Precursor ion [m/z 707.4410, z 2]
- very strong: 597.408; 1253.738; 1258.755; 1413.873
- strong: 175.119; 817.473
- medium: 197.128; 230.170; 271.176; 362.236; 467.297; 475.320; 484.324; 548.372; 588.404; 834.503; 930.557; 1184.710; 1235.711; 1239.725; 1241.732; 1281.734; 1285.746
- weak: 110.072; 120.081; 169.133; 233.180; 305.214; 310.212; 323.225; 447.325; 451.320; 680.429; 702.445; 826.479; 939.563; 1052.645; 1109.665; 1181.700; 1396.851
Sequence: [TMTpro]-GLINDIPVLR, 99%
Mods: a TMTpro tag on the N-terminus | Elemental formula: C58[13C]7H113N15[15N]2O17 | Calculated mass: 1412.8676 Da | Explained intensity: 56% | From protein: Alanyl-tRNA editing protein Aarsd1 isoform X1 (AARSD1, A0A9F2PME3) | Location: 61-70 | Order not shown by the fragments: P7-L9
Annotation: 175.119 = y(1) | 271.176 = y(2)-NH3 | 305.214 = whole tag | 310.212 = int(IPV) | 362.236 = b(1) | 447.325 = a(2) | 467.297 = y(4)-NH3 | 475.320 = b(2) | 484.324 = y(4) | 588.404 = b(3) | 597.408 = y(5) | 702.445 = b(4) | 817.473 = b(5) | 826.479 = y(7) | 930.557 = b(6) | 939.563 = y(8) | 1052.645 = y(9) | 1413.873 = precursor

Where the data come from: Organism(s): Python bivittatus. Experimental condition: material: heart ventricle tissue; mixed: pooled feeding timepoints (TMT multiplex). Proteolysis: trypsin. Measurements were performed with Q Exactive HF-X as the instrument. The software merged each recognised isotope cluster into one peak at charge 1.